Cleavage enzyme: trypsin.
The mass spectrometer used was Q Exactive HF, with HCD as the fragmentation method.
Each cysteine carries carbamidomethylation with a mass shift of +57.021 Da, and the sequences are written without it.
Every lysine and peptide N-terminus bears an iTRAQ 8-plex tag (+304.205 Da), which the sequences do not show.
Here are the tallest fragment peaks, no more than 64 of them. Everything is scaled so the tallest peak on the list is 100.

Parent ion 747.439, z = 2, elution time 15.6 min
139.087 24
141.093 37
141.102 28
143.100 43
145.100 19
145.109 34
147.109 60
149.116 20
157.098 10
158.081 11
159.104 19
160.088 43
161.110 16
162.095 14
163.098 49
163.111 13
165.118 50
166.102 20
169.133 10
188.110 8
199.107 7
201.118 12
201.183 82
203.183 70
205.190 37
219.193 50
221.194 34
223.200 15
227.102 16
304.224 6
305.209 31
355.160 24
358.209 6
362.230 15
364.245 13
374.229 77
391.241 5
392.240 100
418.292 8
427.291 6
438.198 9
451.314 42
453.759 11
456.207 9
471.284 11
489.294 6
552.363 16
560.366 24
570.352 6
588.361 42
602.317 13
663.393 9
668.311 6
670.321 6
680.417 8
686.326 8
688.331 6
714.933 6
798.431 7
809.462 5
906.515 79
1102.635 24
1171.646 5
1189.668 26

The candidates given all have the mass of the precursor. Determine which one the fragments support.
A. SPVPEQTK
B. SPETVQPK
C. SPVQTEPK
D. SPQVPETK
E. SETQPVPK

A. Matches (b and y ions) = 10 for A, 4 for B, 7 for C, 5 for D and 3 for E.

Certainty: 0.99
Peak annotations:
451.314	y1
552.363	y2
680.417	y3
809.462	y4
906.515	y5
453.759	y5++
1102.635	y7
392.240	b1
489.294	b2
588.361	b3
663.393	y3-NH3
471.284	b2-H2O
570.352	b3-H2O
364.245	a1
560.366	a3
355.160	int PEQ
456.207	int PEQT
305.209	whole tag